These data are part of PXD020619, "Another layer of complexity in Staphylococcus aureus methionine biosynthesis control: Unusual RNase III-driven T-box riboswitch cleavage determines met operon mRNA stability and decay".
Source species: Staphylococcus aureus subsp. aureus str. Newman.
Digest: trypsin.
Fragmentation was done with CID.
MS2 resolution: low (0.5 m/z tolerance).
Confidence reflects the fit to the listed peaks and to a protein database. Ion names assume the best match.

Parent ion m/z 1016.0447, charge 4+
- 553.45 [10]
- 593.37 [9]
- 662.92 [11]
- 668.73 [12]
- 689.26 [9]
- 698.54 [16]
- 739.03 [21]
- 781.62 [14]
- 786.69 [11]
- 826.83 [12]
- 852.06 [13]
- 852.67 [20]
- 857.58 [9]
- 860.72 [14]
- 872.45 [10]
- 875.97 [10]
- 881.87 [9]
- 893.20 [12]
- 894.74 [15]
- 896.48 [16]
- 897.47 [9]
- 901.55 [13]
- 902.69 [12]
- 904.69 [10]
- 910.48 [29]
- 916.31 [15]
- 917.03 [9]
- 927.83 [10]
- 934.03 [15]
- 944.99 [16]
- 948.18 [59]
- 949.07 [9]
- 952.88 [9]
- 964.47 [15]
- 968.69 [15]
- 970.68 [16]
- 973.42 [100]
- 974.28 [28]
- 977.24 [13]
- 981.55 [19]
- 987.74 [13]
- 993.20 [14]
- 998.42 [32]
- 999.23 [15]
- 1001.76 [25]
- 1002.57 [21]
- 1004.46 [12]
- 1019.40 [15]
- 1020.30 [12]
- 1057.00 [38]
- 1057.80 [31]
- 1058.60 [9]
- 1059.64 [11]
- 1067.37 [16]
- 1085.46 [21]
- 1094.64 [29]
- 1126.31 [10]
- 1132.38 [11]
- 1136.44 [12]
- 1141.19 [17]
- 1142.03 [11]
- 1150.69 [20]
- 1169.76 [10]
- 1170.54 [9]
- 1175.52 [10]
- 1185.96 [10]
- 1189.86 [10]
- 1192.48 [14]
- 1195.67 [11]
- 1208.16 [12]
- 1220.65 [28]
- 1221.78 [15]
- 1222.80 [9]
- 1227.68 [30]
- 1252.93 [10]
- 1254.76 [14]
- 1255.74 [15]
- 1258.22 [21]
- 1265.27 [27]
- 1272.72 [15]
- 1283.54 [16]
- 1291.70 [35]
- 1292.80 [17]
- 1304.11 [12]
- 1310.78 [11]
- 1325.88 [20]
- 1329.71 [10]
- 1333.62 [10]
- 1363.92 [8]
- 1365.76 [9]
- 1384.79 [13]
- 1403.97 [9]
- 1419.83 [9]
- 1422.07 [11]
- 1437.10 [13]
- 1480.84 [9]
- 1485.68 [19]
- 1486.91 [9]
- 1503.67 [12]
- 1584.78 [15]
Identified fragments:
ion	m/z
y5	553.45
y7 +ID	781.62
y8 +I	894.74
y10 +YY	1220.65
y11 +A	1291.70
y12 +Q	1419.83
b11	1227.68
b17++	973.42
b18++ +G	1001.76
b26+++	948.18
b28+++ +YY	1057.00
y10 M+1	1221.78
Possible peptides:
* IENK(+8)DATGYINHLLQLIGPSISQQQAYYIIDGLLDK(+8) | 0.90
Mods: a heavy SILAC label on K4 and a heavy SILAC label on K36
Formula: C171[13C]12H290N42[15N]4O57
Theoretical neutral mass: 4060.1492 Da
Bond coverage: 9 of 35
Protein match: Transcriptional regulator CtsR (ctsR, Q99W81)
Protein positions: 73-108
Taxon: Staphylococcus aureus
Precursor neutral mass: 4060.150 Da
Residues the ladder does not order: I1-N11, H12-I17, P19-Q24, I30-D31, G32-K36